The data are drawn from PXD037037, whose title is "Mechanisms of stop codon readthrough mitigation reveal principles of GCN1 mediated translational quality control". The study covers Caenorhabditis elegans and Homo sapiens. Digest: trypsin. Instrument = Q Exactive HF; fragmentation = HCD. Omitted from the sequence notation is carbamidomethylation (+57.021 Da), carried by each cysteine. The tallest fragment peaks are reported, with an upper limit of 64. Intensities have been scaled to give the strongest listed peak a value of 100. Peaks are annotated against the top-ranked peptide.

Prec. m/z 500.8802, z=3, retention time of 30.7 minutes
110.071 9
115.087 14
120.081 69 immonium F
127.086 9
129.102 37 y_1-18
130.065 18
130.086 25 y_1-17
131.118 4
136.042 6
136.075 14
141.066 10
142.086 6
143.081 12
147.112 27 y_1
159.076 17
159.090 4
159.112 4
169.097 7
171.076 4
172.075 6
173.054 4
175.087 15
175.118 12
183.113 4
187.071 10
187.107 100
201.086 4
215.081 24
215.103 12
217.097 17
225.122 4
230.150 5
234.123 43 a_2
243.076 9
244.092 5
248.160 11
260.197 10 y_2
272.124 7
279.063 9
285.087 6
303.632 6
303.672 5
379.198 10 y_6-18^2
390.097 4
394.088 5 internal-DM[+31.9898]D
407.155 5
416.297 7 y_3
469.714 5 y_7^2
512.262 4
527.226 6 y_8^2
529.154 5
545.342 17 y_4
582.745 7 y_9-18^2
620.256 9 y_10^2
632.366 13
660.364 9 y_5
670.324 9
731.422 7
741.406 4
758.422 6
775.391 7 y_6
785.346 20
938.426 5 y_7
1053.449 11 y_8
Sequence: NFGEDM[+31.9898]DDERLK
Estimated probability: 0.90
Mods: dioxidation on M6; Formula: C60H93N17O26S; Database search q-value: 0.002